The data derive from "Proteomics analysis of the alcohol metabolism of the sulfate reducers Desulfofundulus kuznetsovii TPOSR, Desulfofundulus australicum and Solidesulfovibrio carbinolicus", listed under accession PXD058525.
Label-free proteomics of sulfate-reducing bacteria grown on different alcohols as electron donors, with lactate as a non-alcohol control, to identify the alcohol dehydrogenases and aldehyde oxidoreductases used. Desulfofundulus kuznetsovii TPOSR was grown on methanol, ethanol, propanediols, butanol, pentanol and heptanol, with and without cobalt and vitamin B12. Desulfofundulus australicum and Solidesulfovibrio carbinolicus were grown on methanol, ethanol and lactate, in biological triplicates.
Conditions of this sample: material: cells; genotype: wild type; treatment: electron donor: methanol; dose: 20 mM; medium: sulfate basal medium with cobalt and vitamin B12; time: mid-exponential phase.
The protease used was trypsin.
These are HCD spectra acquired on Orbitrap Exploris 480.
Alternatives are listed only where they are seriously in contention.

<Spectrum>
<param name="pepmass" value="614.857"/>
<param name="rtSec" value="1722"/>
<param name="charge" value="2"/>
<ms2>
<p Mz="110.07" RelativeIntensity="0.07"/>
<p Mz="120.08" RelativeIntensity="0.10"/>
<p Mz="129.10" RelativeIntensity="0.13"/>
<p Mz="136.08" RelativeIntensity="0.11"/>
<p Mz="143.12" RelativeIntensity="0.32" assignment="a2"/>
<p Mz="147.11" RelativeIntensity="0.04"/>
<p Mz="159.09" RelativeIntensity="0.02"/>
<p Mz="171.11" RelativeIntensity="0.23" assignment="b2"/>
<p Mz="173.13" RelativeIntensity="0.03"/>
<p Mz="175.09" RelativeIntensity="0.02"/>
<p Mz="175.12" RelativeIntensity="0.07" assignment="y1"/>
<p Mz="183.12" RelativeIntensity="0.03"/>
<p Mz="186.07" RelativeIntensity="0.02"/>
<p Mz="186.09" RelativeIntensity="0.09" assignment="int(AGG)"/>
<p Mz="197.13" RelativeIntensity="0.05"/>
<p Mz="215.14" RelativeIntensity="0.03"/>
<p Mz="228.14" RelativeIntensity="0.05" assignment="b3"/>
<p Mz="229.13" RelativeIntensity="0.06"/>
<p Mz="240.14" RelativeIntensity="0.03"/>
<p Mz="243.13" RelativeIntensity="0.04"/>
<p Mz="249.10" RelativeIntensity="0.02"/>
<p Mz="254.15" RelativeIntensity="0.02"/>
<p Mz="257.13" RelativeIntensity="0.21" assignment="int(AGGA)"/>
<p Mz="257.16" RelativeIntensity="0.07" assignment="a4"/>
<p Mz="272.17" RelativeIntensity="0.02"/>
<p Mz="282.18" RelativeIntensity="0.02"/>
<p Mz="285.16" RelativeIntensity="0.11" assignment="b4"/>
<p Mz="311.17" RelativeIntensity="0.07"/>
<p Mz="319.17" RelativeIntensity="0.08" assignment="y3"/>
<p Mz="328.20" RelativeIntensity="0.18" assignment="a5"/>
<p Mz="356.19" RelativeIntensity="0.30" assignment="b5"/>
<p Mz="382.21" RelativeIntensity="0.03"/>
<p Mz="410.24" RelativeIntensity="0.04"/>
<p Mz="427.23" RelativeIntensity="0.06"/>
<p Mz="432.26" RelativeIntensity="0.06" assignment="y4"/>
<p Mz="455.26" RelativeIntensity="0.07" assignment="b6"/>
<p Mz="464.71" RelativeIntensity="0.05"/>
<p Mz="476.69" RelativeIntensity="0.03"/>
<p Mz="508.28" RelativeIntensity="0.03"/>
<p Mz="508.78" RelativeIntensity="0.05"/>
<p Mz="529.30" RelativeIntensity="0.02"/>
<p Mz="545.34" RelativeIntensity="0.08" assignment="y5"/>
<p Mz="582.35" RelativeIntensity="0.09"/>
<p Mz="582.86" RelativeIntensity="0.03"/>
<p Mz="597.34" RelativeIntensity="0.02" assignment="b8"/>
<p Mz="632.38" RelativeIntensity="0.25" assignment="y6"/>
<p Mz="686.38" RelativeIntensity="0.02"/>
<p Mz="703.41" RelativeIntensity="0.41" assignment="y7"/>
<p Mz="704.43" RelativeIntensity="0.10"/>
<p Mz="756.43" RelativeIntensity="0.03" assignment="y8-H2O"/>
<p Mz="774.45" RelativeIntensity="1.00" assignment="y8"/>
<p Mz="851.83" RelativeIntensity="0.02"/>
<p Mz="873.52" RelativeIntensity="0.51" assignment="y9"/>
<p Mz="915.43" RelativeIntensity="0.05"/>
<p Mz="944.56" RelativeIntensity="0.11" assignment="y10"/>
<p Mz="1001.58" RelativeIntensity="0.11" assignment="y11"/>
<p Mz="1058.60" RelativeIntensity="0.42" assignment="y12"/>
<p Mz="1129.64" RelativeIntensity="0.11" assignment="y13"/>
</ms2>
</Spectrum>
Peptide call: VAGGAVAASLLSGR
Est. probability: 99%
Other contenders: none
Modifications: none
Molecular formula: C52H93N17O17
Calculated mass: 1227.6935 Da
Share of listed intensity explained: 76%
Bond coverage: 12 of 13
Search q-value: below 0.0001
Protein match: Chorismate synthase (aroC, A0A4P6HJH5)